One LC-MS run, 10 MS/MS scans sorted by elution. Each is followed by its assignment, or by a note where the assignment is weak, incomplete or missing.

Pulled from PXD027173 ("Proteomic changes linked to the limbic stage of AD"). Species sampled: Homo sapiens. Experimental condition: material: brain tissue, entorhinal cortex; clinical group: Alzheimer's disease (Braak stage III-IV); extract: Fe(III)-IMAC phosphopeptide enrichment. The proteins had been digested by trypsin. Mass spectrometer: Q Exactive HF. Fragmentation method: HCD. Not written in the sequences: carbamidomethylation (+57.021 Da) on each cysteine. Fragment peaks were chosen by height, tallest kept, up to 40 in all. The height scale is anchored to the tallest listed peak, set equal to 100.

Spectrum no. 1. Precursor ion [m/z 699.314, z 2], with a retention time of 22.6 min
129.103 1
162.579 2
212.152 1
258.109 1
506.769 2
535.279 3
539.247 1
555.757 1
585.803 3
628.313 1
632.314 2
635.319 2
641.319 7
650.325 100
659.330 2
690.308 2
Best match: (ac)-STGPTAATGS(ph)NRR
Chance of being right: 50%
Close rivals: (ac)-STGPTAAT(ph)GSNRR (confidence 20%); (ac)-STGPT(ph)AATGSNRR (confidence 15%)
Same sequence; the site is what is uncertain.
From protein: Vesicle-associated membrane protein 3 (VAMP3, Q15836)
Location: 2-14
Measured neutral mass: 1396.613 Da
Ion assignments (best match): y10(2+) = 555.757, y10-H3PO4(2+) = 506.769, y11-H3PO4(2+) = 535.279, y12-H3PO4(2+) = 585.803, b6-H2O = 539.247, precursor-H3PO4(2+) = 650.325, precursor-H2O(2+) = 690.308

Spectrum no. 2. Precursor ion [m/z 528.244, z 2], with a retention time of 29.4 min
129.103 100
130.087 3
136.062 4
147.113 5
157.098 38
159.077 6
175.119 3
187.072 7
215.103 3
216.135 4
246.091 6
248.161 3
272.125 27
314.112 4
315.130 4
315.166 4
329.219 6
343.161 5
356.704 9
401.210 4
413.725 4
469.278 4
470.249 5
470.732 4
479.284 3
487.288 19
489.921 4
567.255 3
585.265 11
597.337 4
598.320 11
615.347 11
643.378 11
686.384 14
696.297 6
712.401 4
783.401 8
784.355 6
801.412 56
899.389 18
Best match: GVDAQGTLS(ph)K
Chance of being right: 98%
Molecular formula: C40H71N12O19P
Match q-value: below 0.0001
From protein: Myelin basic protein (MBP, P02686)
Location: 277-286
Measured neutral mass: 1054.473 Da
Ion assignments: y1 = 147.113, y2 = 314.112, y5 = 585.265, y7 = 784.355, y8 = 899.389, b2 = 157.098, b3 = 272.125, b4 = 343.161, y1-NH3 = 130.087, y2-H3PO4 = 216.135, y3-H3PO4 = 329.219, y5-H3PO4 = 487.288, y5-H2O = 567.255, y6-H3PO4 = 615.347, y6-NH3 = 696.297, y7-H3PO4 = 686.384, y8-H3PO4 = 801.412, y8-H3PO4(2+) = 401.210, a2 = 129.103, a4 = 315.166, int. GT = 159.077, int. DA = 187.072, int. VD = 215.103, int. DAQ = 315.130

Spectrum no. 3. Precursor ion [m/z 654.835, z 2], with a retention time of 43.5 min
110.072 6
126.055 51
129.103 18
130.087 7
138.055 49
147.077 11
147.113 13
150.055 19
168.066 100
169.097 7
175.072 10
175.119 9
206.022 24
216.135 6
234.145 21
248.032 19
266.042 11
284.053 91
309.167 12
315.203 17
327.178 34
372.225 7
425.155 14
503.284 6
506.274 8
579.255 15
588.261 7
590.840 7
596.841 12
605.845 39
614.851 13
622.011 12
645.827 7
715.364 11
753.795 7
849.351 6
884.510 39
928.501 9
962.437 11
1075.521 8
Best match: RST(ph)PTPELISK
Chance of being right: 55%
Close rivals: RS(ph)TPTPELISK (confidence 45%)
Same sequence; the site is what is uncertain.
From protein: SH3-containing GRB2-like protein 3-interacting protein 1 (SGIP1, Q9BQI5)
Location: 178-188
Measured neutral mass: 1307.655 Da
Ion assignments (best match): y1 = 147.113, y2 = 234.145, y8 = 884.510, b3 = 425.155, b7 = 849.351, b8 = 962.437, b9 = 1075.521, y1-H2O = 129.103, y1-NH3 = 130.087, y2-H2O = 216.135, b3-H3PO4 = 327.178, precursor-H3PO4(2+) = 605.845, precursor-H2O(2+) = 645.827

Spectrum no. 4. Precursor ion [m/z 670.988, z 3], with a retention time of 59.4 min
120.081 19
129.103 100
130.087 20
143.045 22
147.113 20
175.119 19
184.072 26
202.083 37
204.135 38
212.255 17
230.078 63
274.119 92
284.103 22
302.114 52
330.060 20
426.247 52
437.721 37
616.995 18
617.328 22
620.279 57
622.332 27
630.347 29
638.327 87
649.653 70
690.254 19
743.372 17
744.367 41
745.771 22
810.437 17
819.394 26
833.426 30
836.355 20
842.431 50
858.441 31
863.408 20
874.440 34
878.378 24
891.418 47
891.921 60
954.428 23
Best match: SRLS(ph)PAGEMKPM(ox)PLSEGK
Chance of being right: 60%
Close rivals: S(ph)RLSPAGEMKPM(ox)PLSEGK (confidence 15%); S(ph)RLSPAGEM(ox)KPMPLSEGK (confidence 15%)
Same sequence; the site is what is uncertain.
From protein: Bcl-2-like protein 13 (BCL2L13, Q9BXK5)
Location: 441-458
Measured neutral mass: 2009.942 Da
Ion assignments (best match): y1 = 147.113, y2 = 204.135, y6 = 630.347, y8 = 874.440, y8(2+) = 437.721, y14(2+) = 744.367, b8 = 878.378, y1-H2O = 129.103, y1-NH3 = 130.087, y8-CH4SO = 810.437, b4-H3PO4 = 426.247, precursor-H3PO4(3+) = 638.327, precursor-CH4SO(3+) = 649.653

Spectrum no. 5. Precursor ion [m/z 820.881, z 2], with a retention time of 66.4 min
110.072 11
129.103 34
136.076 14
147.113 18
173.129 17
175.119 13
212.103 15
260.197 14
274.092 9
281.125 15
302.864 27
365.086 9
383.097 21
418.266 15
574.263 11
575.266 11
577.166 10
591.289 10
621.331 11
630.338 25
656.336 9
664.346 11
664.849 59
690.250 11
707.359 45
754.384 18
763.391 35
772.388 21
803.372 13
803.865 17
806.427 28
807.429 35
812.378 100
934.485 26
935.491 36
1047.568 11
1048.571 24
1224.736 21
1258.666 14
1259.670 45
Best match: QSS(ph)PNLQVSSDGTLK
Chance of being right: 95%
Molecular formula: C64H110N19O29P
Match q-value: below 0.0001
From protein: Protocadherin gamma-C5 (PCDHGC5, Q9Y5F6)
Location: 744-758
Measured neutral mass: 1639.747 Da
Ion assignments: y1 = 147.113, y2 = 260.197, y4 = 418.266, y7 = 707.359, y8 = 806.427, y9 = 934.485, y10 = 1047.568, y12 = 1258.666, b3 = 383.097, y1-H2O = 129.103, y13-H3PO4(2+) = 664.346, b3-H2O = 365.086, b5-NH3 = 577.166, b6-NH3 = 690.250

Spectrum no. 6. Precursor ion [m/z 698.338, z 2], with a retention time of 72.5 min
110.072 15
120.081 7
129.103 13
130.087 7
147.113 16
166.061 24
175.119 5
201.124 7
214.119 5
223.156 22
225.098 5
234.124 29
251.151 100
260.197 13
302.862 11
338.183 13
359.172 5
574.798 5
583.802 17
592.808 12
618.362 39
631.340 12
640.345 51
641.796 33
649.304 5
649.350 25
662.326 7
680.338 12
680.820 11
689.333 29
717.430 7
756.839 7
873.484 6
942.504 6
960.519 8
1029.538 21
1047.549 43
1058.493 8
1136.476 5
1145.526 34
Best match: LHSSSS(ph)VPNFLK
Chance of being right: 45%
Close rivals: LHSSS(ph)SVPNFLK (confidence 35%); LHSS(ph)SSVPNFLK (confidence 20%)
Same sequence; the site is what is uncertain.
From protein: Isoform 2 of TBC1 domain family member 1 (TBC1D1, Q86TI0-2)
Location: 702-713
Measured neutral mass: 1394.661 Da
Ion assignments (best match): y1 = 147.113, y2 = 260.197, y5 = 618.362, y6 = 717.430, y9 = 1058.493, y10 = 1145.526, y11(2+) = 641.796, b2 = 251.151, b3 = 338.183, b10 = 1136.476, y1-H2O = 129.103, y1-NH3 = 130.087, y8-H3PO4 = 873.484, y9-H3PO4 = 960.519, y10-H3PO4 = 1047.549, y11-H3PO4(2+) = 592.808, b7-H3PO4 = 680.338, a2 = 223.156, precursor-H3PO4(2+) = 649.350, precursor-H2O(2+) = 689.333, int. HS = 225.098, int. PNF = 359.172, immonium H = 110.072, immonium F = 120.081

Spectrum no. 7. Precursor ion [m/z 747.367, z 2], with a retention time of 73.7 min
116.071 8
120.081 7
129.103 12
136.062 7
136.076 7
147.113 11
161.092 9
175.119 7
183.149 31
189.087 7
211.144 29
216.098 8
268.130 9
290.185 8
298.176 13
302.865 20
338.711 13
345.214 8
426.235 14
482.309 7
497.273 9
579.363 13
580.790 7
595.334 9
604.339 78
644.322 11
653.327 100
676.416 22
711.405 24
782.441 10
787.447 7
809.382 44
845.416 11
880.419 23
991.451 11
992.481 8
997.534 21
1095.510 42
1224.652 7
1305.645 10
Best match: STPLSQAPSLS(ph)PTK
Chance of being right: 80%
Close rivals: STPLSQAPS(ph)LSPTK (confidence 10%)
Same sequence; the site is what is uncertain.
From protein: Muscular LMNA-interacting protein (MLIP, Q5VWP3)
Location: 499-512
Measured neutral mass: 1492.719 Da
Ion assignments (best match): y1 = 147.113, y3 = 345.214, y7 = 809.382, y8 = 880.419, y10 = 1095.510, y12 = 1305.645, y12(2+) = 653.327, b2 = 189.087, y1-H2O = 129.103, y7-H3PO4 = 711.405, y8-H3PO4 = 782.441, y9-NH3 = 991.451, y10-H3PO4 = 997.534, y12-H3PO4(2+) = 604.339, y12-H2O(2+) = 644.322, b3-H2O = 268.130, a2 = 161.092, int. PL-CO = 183.149, int. PL = 211.144, int. SQ = 216.098, int. PLS = 298.176, int. PLSQ = 426.235, int. PLSQA = 497.273

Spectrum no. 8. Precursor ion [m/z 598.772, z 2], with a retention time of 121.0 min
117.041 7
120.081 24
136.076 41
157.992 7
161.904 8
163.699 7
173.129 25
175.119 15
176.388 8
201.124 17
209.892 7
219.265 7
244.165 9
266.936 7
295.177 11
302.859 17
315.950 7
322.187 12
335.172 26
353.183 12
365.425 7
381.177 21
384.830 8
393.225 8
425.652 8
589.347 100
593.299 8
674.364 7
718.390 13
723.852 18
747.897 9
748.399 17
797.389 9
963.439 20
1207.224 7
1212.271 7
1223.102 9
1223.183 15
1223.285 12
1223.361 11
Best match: (pyro)-QSS(ph)LEPVAFR
Chance of being right: 60%
Close rivals: (pyro)-QS(ph)SLEPVAFR (confidence 40%)
Same sequence; the site is what is uncertain.
From protein: Coronin-7 (CORO7, P57737)
Location: 805-814
Measured neutral mass: 1195.529 Da
Ion assignments (best match): y1 = 175.119, y2 = 322.187, y3 = 393.225, y5 = 589.347, y5(2+) = 295.177, y6 = 718.390, b4-H3PO4 = 381.177, immonium F = 120.081

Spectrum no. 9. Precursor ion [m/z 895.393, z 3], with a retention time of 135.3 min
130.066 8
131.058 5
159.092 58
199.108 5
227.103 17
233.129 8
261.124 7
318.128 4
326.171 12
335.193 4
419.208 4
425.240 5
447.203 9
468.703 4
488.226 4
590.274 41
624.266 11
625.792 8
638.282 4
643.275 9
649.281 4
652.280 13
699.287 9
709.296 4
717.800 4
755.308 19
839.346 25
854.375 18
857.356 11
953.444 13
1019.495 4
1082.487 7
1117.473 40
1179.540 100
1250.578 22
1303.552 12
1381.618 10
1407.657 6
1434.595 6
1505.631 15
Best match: RDS(ph)FIGTPYWMAPEVVMCETSK
Chance of being right: 98%
Molecular formula: C115H175N28O38PS3
From protein: STE20-like serine/threonine-protein kinase (SLK, Q9H2G2)
Location: 187-208
Measured neutral mass: 2683.157 Da
Ion assignments: y3 = 335.193, y5 = 624.266, y6 = 755.308, y7 = 854.375, y8 = 953.444, y9 = 1082.487, y10 = 1179.540, y10(2+) = 590.274, y11 = 1250.578, y11(2+) = 625.792, y12 = 1381.618, b5 = 699.287, b7 = 857.356, b9 = 1117.473, b10 = 1303.552, b10(2+) = 652.280, b11 = 1434.595, b11(2+) = 717.800, b12 = 1505.631, b4-H3PO4 = 488.226, b7-H2O = 839.346, b8-H2O(2+) = 468.703, b9-H3PO4 = 1019.495, b10-H2O(2+) = 643.275, b12-H3PO4 = 1407.657, int. TP = 199.108, int. PE = 227.103, int. PY-CO = 233.129, int. PY = 261.124, int. WM = 318.128, int. PEV = 326.171, int. PEVV = 425.240, int. PYW = 447.203, int. PYWMA = 649.281

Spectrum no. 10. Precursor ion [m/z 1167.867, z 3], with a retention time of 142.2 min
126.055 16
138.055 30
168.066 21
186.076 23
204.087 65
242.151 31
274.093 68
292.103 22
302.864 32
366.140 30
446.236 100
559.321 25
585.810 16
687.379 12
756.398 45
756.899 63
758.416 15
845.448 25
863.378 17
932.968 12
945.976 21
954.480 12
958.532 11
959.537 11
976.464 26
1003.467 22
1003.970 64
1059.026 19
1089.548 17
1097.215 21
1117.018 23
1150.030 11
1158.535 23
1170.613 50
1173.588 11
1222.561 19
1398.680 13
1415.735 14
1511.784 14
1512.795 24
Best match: LQYDVEDIIT(ph)PEPETS(ph)PPFPDLSAQLPSSR
Chance of being right: 75%
Close rivals: LQYDVEDIIT(ph)PEPET(ph)SPPFPDLSAQLPSSR (confidence 10%)
Same sequence; the site is what is uncertain.
From protein: Syntaxin-binding protein 5-like (STXBP5L, Q9Y2K9)
Location: 559-588
Measured neutral mass: 3500.579 Da
Ion assignments (best match): y4 = 446.236, y5 = 559.321, y6 = 687.379, y7 = 758.416, y8 = 845.448, y9 = 958.532, y11 = 1170.613, y11(2+) = 585.810, y14 = 1511.784, y14(2+) = 756.398, y18(2+) = 1003.467, b2 = 242.151, b7 = 863.378, b8 = 976.464, b9 = 1089.548, y18-H3PO4(2+) = 954.480, b12-H3PO4 = 1398.680, y14(2+) M+1 = 756.899, y9 M+1 = 959.537, y14 M+1 = 1512.795